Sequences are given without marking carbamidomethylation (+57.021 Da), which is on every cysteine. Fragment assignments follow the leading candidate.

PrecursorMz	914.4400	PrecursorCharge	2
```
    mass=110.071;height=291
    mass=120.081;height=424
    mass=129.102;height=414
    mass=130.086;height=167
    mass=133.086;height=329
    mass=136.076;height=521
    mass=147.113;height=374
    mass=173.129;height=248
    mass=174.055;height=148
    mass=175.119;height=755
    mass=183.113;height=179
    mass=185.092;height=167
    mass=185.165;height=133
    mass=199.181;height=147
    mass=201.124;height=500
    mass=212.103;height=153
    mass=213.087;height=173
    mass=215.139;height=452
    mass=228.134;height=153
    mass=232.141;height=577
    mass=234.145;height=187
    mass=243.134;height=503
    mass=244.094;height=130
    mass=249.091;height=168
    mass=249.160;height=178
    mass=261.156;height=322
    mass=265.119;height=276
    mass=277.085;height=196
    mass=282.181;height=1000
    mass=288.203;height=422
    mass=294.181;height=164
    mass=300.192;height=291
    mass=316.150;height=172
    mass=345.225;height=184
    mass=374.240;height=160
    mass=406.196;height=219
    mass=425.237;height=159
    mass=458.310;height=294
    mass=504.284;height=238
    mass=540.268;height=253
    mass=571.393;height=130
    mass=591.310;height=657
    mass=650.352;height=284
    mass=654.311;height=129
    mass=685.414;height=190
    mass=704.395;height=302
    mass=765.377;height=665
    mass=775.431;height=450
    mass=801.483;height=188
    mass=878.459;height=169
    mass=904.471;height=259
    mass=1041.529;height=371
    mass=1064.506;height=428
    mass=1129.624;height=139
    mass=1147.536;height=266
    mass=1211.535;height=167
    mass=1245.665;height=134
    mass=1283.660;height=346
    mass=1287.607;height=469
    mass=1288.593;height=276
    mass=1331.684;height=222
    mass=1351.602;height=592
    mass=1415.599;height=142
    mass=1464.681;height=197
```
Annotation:
  175.119 y1
  288.203 y2
  591.310 y5
  704.395 y6
  775.431 y7
  904.471 y8
  1064.506 y9
  1211.535 y10
  1415.599 y12
  201.124 b2
  300.192 b3
  1147.536 y10-CH4SO
  1351.602 y12-CH4SO
  1464.681 y13-CH4SO
  183.113 b2-H2O
  282.181 b3-H2O
  173.129 a2
Ranking:
1. ISVLGM(ox)M(ox)CEALSSELR: 99%
Modified residues: oxidation on M6 and oxidation on M7; Formula: C74H130N20O27S3; Monoisotopic mass: 1826.8576 Da; Error: +4.3 ppm; Intensity explained: 36%; Bond coverage: 11 of 15; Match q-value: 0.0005; Observed mass: 1826.865 Da; Residues the ladder does not order: I1-S2, G5-M6, S12-E14

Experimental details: Species in the dataset: Spodoptera frugiperda and Trichoplusia ni. Sample conditions: strain: Sf21; material: cells; extract: tryptic peptides, high pH reversed-phase prefractionated; method: MaxQuant Andromeda peak list, HCD FTMS. Proteolysis was carried out with trypsin. The software merged each recognised isotope cluster into one peak at charge 1.